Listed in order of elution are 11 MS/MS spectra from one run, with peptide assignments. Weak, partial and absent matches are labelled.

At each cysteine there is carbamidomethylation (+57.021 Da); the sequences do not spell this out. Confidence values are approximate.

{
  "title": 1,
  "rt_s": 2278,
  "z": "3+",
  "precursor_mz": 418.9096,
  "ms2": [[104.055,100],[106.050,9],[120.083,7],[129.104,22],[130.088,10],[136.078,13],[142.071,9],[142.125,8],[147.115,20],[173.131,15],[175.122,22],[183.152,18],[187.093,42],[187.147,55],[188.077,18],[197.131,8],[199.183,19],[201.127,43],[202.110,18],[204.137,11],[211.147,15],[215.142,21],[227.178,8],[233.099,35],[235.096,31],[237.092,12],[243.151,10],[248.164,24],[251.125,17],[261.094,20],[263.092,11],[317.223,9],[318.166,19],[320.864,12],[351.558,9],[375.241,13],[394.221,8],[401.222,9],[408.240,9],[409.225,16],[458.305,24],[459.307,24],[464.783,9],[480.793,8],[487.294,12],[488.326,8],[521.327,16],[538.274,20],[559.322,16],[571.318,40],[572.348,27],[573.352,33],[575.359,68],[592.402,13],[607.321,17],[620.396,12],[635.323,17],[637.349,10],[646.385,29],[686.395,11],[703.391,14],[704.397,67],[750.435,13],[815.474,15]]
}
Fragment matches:
120.08 immonium F
175.12 y1
183.15 a2
211.15 b2
318.17 y5(2+)
409.23 y3
521.33 b5
538.27 y4
571.32 y10(2+)
592.40 a6
620.40 b6
635.32 y5
Ranked matches:
1. IPRPGVPESFR	90%

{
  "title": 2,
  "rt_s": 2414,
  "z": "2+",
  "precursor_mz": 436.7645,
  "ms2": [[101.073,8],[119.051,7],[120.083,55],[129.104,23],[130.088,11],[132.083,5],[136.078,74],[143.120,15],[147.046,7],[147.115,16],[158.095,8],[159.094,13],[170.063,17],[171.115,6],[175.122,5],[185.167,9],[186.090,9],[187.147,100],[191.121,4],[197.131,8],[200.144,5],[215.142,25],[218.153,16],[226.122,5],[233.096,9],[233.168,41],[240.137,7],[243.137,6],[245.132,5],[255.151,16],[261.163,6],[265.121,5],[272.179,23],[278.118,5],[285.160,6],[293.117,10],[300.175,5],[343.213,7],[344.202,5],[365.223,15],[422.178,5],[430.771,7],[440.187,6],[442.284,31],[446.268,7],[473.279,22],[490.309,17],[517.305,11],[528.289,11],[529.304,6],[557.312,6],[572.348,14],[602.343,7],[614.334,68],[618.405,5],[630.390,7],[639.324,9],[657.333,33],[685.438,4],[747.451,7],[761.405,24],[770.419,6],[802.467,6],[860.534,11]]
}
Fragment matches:
129.10 y1-H2O
130.09 y1-NH3
147.12 y1
215.14 a2
243.14 b2
446.27 y4
517.31 y5
630.39 y6
Ranked matches:
1. EILAGIEK	75%
2. WIVPQTK picked at isotope +1	5%
Probably mixed in: LFGDVAPR (2+), giving y1 175.12, b2 261.16, y3 343.21, y4 442.28, y5 557.31, y6 614.33, y7 761.41

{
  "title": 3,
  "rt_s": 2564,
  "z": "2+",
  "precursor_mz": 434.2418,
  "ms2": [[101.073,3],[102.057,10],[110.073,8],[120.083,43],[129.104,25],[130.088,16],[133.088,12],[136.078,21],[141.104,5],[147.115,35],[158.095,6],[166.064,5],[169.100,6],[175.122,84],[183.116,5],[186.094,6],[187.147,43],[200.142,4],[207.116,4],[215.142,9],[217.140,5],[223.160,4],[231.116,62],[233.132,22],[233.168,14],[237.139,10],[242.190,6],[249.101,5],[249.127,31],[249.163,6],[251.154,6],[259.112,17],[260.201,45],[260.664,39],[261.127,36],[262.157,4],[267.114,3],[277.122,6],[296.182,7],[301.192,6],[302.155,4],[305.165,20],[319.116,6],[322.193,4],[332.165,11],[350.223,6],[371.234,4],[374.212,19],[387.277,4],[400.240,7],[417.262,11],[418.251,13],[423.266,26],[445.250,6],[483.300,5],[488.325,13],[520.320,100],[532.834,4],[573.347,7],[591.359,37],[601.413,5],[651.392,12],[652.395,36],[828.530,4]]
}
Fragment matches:
102.06 a1
120.08 immonium F
129.10 y1-H2O
130.09 y1-NH3
136.08 immonium Y
141.10 internal AP-CO
147.12 y1
169.10 internal AP
233.13 internal PY-CO
242.19 y2-H2O
249.13 a2
259.11 b2-H2O
260.20 y2
260.66 y4(2+)
261.13 internal PY
277.12 b2
296.18 y5(2+)
332.17 internal APY
374.21 internal PYL
423.27 y3
445.25 internal APYL
520.32 y4
591.36 y5
Ranked matches:
1. EFAPYLK	98%

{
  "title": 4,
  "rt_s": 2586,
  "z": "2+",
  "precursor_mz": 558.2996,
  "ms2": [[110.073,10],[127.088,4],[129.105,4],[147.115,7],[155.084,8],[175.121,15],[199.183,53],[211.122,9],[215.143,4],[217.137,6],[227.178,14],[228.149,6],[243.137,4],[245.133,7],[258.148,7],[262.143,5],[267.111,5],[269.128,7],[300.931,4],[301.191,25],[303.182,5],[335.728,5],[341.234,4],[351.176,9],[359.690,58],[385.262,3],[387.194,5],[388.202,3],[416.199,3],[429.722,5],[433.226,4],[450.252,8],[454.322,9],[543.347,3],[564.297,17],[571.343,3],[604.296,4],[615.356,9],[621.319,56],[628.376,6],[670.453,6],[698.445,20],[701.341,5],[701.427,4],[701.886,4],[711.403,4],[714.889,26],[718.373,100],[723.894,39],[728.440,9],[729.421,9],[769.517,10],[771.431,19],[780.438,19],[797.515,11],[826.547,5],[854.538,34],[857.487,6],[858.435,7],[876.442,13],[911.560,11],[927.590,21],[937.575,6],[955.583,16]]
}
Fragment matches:
110.07 immonium H
147.12 y1
262.14 y2
267.11 b2
Ranked matches:
1. HEVDFILDK	90%

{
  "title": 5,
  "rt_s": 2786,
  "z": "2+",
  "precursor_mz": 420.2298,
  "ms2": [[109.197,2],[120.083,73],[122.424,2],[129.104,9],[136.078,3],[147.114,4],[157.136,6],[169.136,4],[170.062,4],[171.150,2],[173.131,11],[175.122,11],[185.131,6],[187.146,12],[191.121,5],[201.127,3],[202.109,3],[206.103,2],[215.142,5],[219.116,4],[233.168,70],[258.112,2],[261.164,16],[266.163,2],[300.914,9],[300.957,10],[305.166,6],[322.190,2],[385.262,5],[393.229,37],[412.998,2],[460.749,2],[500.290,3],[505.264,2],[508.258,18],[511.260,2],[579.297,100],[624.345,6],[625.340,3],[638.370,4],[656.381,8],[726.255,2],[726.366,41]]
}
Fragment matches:
120.08 immonium F
175.12 y1
191.12 internal FA-CO
219.12 internal FA
233.17 a2
258.11 internal ADA
261.16 b2
305.17 y2-NH3
322.19 y2
393.23 y3
508.26 y4
579.30 y5
726.37 y6
Ranked matches:
1. LFADAFR	99%

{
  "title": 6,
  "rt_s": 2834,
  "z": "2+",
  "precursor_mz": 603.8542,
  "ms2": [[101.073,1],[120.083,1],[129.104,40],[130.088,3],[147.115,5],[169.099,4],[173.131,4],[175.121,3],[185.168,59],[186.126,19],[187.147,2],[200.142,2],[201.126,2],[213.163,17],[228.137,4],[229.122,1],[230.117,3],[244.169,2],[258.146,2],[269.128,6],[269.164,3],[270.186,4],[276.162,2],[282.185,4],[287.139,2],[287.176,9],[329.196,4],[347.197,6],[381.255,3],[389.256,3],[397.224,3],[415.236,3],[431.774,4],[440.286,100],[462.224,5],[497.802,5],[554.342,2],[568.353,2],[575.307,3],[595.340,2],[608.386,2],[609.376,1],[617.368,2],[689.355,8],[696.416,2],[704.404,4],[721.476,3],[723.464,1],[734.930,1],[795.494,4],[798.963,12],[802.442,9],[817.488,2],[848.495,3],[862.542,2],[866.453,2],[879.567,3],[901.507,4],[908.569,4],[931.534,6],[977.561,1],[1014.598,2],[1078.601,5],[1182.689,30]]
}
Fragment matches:
120.08 immonium F
175.12 y1
389.26 y3
595.34 precursor-NH3(2+)
617.37 y5
704.40 y6
817.49 y7
931.53 y8
1078.60 y9
Ranked matches:
1. KFNISIDTLR	45%
2. KFNLSIDTLR	45%
Probably mixed in: IVGATGKPALVLNIDAEK (3+), giving y1 147.12, b2 213.16, b3 270.19, y3 347.20, y4 462.22, y6 689.36, y7 802.44, y8 901.51, b10 908.57, y9 1014.60, y11 1182.69

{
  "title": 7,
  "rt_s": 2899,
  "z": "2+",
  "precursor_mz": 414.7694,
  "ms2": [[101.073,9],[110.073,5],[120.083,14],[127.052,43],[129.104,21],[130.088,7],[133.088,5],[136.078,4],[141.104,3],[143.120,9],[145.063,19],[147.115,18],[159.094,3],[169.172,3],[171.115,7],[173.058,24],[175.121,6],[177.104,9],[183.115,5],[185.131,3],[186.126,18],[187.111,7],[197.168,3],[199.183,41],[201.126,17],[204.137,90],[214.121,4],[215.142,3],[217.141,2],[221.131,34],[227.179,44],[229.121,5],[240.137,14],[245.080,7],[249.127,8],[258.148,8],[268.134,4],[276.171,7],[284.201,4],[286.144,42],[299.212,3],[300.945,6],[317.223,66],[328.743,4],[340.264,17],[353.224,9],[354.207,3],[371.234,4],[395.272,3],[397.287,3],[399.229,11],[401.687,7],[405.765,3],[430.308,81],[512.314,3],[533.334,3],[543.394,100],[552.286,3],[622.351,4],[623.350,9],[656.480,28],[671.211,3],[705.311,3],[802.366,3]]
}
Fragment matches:
129.10 y1-H2O
130.09 y1-NH3
143.12 internal IG-CO
145.06 a2
147.12 y1
171.12 internal IG
173.06 b2
186.13 y2-H2O
187.11 y2-NH3
199.18 internal IL-CO
201.13 internal DI-CO
204.14 y2
227.18 internal IL
229.12 internal DI
258.15 a3
268.13 b3-H2O
284.20 internal LIG
286.14 b3
299.21 y3-H2O
317.22 y3
328.74 y6(2+)
340.26 internal ILL
371.23 a4
397.29 internal LLIG
399.23 b4
405.77 precursor-H2O(2+)
430.31 y4
512.31 b5
543.39 y5
656.48 y6
Ranked matches:
1. GDILLIGK	99%

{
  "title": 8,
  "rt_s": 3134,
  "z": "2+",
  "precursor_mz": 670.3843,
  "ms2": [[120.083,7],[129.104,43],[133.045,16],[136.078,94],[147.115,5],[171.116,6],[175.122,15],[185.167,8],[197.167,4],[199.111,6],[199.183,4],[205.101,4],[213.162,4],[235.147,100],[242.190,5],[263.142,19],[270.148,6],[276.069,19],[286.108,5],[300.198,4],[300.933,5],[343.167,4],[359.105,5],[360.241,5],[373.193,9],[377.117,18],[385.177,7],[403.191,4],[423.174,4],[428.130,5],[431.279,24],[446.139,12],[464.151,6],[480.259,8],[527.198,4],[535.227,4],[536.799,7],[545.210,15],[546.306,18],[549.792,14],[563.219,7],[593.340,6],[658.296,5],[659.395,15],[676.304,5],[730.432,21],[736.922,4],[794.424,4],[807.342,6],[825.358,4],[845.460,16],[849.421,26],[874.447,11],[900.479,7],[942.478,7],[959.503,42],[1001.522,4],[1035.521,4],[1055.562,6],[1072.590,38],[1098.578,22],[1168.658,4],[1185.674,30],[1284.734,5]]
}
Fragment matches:
120.08 immonium F
129.10 y1-H2O
147.12 y1
242.19 b2
549.79 y9(2+)
900.48 y7
1001.52 y8
1098.58 y9
Ranked matches:
1. KLPTSSVFWFK	90%
Probably mixed in: YVCDTSVILNDALDAGKR (3+), giving y1 175.12, b2 263.14, y3 360.24, b3 423.17, y4 431.28, y5 546.31, y6 659.40, y7 730.43, b7 825.36, y8 845.46, y9 959.50, y10 1072.59, y11 1185.67

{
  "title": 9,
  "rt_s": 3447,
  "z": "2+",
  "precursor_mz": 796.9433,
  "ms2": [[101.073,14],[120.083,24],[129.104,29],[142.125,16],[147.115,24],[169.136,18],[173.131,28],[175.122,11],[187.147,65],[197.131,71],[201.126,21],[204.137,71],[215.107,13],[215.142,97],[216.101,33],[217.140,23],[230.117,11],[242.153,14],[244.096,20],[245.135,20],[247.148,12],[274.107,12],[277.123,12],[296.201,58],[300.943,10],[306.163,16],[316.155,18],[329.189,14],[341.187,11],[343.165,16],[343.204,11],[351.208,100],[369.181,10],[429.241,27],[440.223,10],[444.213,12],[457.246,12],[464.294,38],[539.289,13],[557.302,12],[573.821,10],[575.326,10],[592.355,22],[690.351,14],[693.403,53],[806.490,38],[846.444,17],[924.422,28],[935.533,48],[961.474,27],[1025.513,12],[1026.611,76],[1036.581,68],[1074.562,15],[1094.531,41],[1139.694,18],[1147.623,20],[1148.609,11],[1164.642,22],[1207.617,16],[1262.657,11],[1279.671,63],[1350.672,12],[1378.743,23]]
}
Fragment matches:
101.07 immonium Q
120.08 immonium F
129.10 y1-H2O
147.12 y1
173.13 internal TV-CO
187.15 a2
197.13 b2-H2O
201.13 internal TV
204.14 y2
215.11 internal VD
215.14 b2
216.10 internal DQ-CO
230.12 internal QT
242.15 internal QI
244.10 internal DQ
296.20 b3-H2O
316.16 internal TVD
343.17 internal VDQ
343.20 internal LTQ
351.21 y3
429.24 b4
444.21 internal TVDQ
464.29 y4
539.29 b5-H2O
557.30 b5
573.82 y10-H2O(2+)
575.33 y5-NH3
592.36 y5
693.40 y6
806.49 y7
935.53 y8
1036.58 y9
1147.62 y10-NH3
1164.64 y10
1279.67 y11
1378.74 y12
Ranked matches:
1. LTVDQTELTQIFGK	99%
Probably mixed in: IMFEIDGVSEEVAR (2+), giving y1 175.12, b2 245.14, y6 690.35, y8 846.44, y9 961.47, y10 1074.56, y12 1350.67

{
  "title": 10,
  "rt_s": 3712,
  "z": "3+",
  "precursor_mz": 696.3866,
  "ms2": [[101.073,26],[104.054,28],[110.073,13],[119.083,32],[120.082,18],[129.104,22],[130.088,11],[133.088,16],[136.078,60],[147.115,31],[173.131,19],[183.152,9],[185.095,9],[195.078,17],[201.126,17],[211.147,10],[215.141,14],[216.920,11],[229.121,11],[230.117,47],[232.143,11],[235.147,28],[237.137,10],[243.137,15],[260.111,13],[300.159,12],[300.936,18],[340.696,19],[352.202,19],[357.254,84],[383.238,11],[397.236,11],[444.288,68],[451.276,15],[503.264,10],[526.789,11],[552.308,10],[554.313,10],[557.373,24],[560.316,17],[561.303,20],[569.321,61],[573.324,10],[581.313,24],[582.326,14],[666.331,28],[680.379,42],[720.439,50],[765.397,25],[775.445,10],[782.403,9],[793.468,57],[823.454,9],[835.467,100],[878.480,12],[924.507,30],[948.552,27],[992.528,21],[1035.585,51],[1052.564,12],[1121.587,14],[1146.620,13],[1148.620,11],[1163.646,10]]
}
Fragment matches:
101.07 immonium Q
104.05 immonium M
110.07 immonium H
129.10 y1-H2O
130.09 y1-NH3
136.08 immonium Y
147.12 y1
173.13 internal SL-CO
183.15 internal PL-CO
185.10 internal SP
201.13 internal SL
211.15 internal PL
215.14 internal TI
229.12 internal LD
230.12 b2
237.14 internal HV
260.11 internal MQ
340.70 b6(2+)
352.20 internal TIH
357.25 y3
397.24 b7(2+)
444.29 y4
526.79 b9(2+)
557.37 y5
561.30 b10-H2O(2+)
573.32 y10-H2O(2+)
581.31 b5
582.33 y10(2+)
680.38 b6
720.44 y6
793.47 b7
835.47 y7
924.51 b8
948.55 y8
1035.59 y9
1052.56 b9
1121.59 b10-H2O
1146.62 y10-NH3
1163.65 y10
Ranked matches:
1. TQTIHVLMQSLDYLSPLK	99%

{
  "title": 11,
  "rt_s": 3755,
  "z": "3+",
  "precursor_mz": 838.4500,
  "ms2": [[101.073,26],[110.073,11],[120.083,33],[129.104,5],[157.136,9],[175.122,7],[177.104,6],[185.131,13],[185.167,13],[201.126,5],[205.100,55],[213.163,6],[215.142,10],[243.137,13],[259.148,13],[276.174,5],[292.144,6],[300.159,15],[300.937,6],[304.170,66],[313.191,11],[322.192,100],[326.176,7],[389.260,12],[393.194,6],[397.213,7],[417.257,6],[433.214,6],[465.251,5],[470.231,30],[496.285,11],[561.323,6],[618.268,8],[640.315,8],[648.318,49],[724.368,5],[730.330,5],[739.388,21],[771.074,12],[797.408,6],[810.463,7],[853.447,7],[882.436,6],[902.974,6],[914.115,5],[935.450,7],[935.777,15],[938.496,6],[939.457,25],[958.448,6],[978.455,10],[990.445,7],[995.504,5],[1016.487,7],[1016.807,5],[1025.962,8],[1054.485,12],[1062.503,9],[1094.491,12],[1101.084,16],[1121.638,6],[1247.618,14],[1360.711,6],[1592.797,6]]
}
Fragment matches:
101.07 immonium Q
110.07 immonium H
157.14 a2
175.12 y1
185.13 b2
313.19 b3
724.37 y6
853.45 y15(2+)
902.97 y16(2+)
938.50 y17(2+)
1101.08 y20(2+)
1247.62 y11
1360.71 y12
1592.80 y14
Ranked matches:
1. LAQPDIAVITMIGESHIEYLGSR	90%

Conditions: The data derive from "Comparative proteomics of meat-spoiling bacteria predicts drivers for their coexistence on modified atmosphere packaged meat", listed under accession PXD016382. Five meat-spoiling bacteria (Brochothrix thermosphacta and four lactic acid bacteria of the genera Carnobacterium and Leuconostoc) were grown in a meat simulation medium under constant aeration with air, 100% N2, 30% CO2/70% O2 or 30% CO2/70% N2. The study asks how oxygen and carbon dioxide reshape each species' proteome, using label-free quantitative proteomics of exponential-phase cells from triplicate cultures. Sample conditions: material: bacterial cells; medium: meat simulation medium; time: exponential growth phase. The digesting enzyme was trypsin. Measured on Q Exactive HF-X (HCD).